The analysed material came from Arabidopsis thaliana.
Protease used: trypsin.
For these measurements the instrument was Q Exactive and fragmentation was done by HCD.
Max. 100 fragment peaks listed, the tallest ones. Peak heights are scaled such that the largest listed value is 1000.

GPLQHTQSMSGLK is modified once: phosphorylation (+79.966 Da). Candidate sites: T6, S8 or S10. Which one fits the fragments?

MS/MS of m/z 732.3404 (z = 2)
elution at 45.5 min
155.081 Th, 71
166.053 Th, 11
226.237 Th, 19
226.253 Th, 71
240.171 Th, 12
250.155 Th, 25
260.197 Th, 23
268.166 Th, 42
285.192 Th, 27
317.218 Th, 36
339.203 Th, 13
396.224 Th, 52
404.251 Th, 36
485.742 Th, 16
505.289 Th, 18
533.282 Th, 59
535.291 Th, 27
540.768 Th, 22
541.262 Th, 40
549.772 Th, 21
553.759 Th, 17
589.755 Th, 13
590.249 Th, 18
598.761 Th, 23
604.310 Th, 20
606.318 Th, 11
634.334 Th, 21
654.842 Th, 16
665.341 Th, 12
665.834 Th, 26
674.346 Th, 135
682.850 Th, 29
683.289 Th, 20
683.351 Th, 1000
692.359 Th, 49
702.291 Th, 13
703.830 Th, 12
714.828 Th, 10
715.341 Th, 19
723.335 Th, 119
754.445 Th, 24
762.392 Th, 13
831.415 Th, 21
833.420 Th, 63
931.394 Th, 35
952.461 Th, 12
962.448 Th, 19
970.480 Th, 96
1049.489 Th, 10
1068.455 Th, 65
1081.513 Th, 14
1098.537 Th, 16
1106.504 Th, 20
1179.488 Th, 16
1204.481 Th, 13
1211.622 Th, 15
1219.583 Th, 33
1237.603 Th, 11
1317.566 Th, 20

b6 at 634.334, y6 at 702.291 and b7 at 762.392: consistent with S8, not with T6. Modification at S8 explains y4 at 404.251 and y5 at 535.291; modification at S10 does not. Site = S8; peptide = GPLQHTQS[Phospho]MSGLK.

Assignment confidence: 0.99
Labelled peaks:
p-H3PO4(2+)	683.351
p-H2O(2+)	723.335
y9-H3PO4	970.480
b2	155.081
y9	1068.455
y8-H3PO4	833.420
b5	533.282
b4	396.224
b3	268.166
y4	404.251
y3	317.218
y8	931.394
b12-H3PO4	1219.583
y5	535.291
b3-H2O	250.155
y2	260.197
y10(2+)	598.761
y10-H3PO4(2+)	549.772
b6	634.334
b8-H3PO4	831.415
y6-H3PO4	604.310
b11-H3PO4	1106.504
b12	1317.566
b9-H3PO4	962.448
a5	505.289
y10-NH3(2+)	590.249
b11-H3PO4(2+)	553.759
y10-NH3	1179.488
y9-H3PO4(2+)	485.742
y12-H3PO4(2+)	654.842
y10-H3PO4	1098.537
y11-H3PO4	1211.622
y10-H2O(2+)	589.755
internal-PLQ	339.203
b11	1204.481
b7	762.392
y6	702.291
a3	240.171
y12(2+)	703.830
y11-H3PO4(2+)	606.318
b10-H3PO4	1049.489